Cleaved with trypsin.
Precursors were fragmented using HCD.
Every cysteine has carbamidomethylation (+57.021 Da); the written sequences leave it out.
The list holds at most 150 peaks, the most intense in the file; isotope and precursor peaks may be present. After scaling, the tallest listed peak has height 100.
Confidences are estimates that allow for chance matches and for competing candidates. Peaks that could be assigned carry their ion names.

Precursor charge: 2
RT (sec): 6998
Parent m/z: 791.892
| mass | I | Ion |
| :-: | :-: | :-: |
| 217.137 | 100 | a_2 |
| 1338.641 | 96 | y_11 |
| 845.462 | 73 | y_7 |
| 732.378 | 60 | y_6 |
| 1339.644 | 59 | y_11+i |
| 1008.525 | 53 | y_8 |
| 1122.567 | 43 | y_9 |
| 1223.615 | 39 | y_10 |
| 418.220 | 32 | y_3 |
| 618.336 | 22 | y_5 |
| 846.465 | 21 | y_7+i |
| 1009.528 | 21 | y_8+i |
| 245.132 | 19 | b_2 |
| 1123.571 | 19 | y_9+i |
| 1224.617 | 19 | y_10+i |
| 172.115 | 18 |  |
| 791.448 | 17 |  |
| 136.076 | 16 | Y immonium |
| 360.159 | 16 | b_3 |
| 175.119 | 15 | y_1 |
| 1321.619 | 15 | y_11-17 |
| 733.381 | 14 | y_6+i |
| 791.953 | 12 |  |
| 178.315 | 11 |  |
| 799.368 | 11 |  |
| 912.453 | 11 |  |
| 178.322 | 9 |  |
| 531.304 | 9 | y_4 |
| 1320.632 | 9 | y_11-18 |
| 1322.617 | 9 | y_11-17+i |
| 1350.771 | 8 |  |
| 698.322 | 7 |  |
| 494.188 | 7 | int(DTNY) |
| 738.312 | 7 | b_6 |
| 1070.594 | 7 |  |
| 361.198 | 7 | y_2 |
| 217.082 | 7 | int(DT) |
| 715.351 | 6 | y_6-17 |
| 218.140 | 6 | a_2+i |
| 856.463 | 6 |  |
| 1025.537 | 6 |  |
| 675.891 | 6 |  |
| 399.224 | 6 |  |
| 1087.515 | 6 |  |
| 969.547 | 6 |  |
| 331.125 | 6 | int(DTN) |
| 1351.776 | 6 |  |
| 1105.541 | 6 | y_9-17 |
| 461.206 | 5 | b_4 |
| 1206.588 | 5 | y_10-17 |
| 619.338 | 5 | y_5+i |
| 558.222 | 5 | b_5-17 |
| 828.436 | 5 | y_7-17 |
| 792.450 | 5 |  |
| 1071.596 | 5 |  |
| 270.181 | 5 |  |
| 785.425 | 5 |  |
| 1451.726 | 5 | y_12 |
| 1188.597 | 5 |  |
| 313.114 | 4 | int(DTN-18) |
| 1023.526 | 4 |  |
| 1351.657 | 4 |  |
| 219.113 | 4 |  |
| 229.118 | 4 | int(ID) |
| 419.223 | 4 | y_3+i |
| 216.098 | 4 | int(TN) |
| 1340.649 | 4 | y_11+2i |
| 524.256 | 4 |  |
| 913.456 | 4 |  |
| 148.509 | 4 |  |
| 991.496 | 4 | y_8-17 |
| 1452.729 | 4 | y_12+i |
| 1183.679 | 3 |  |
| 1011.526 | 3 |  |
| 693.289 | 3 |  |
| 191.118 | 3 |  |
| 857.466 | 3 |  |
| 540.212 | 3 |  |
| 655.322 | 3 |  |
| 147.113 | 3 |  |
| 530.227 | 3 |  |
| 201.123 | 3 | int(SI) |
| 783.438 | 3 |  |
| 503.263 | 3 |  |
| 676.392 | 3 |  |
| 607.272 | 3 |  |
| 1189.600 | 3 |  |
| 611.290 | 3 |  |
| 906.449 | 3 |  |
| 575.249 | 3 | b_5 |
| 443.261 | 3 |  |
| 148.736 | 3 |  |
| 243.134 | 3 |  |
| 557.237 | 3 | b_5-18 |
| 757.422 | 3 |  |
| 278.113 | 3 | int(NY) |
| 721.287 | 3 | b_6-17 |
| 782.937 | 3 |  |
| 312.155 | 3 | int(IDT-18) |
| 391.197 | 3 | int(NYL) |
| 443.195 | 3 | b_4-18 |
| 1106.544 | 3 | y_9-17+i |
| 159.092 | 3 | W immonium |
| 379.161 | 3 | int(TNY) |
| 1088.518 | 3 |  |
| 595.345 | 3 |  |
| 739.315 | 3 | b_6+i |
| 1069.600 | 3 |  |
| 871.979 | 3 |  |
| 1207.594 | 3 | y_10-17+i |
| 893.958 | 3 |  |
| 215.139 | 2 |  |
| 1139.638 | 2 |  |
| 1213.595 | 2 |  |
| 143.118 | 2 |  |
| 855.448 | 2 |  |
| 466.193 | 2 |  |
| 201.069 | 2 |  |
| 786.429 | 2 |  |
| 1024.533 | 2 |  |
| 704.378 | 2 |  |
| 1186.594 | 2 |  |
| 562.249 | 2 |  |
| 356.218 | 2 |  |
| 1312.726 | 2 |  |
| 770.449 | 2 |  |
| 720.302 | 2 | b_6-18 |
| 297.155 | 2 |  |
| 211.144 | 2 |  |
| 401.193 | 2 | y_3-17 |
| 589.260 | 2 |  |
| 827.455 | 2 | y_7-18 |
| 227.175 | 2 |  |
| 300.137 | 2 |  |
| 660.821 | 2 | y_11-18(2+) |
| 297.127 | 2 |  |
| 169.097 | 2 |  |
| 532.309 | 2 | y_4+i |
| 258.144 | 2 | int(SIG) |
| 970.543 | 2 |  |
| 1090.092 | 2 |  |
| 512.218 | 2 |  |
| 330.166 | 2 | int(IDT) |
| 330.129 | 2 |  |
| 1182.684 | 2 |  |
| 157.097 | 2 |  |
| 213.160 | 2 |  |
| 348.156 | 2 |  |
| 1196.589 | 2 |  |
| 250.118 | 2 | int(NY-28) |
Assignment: MIDTNYLNSIGWR
Reliability: 99%
Calculated monoisotopic mass: 1581.7610 Da | Explained intensity: 73% | Bonds covered: 12 of 12 | Observed mass: 1581.769 Da